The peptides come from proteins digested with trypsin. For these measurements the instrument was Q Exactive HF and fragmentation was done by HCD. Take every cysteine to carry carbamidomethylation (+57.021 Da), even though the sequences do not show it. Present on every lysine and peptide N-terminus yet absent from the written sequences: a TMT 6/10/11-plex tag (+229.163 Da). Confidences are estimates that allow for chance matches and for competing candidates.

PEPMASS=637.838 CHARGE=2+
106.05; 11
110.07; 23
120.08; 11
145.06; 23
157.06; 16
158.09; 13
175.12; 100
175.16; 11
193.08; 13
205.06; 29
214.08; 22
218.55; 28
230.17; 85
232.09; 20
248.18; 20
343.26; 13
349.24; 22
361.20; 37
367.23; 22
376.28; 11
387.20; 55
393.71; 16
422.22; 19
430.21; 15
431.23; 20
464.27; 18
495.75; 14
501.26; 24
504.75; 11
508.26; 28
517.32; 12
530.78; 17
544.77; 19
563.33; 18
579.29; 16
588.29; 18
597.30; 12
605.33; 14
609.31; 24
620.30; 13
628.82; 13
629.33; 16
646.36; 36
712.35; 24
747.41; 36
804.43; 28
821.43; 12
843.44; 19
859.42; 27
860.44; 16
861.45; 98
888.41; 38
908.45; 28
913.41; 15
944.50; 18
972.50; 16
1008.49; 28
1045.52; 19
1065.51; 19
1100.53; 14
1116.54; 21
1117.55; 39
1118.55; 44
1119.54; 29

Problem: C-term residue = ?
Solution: Arginine, R.

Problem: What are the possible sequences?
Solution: {"HSEEFLQR": "99%"}

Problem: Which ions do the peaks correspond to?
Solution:
imm. H: 110.07
imm. F: 120.08
y1-NH3: 158.09
y1: 175.12
intact tag: 230.17
b1: 367.23
b5++: 430.21
y4: 563.33
precursor-NH3++: 629.33
b4: 712.35
b5: 859.42
y7: 908.45
b6: 972.50